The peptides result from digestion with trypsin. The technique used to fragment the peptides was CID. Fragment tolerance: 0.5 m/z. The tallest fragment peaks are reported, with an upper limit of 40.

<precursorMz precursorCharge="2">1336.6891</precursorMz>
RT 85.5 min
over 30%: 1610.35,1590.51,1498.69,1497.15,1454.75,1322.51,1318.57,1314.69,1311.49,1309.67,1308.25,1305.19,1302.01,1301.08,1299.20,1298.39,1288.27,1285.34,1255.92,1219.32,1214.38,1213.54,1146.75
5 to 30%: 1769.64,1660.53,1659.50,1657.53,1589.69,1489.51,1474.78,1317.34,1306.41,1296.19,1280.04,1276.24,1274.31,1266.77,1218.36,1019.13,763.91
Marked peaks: -
Suggested sequence: no peptide assigned
Measured neutral mass: 2671.364 Da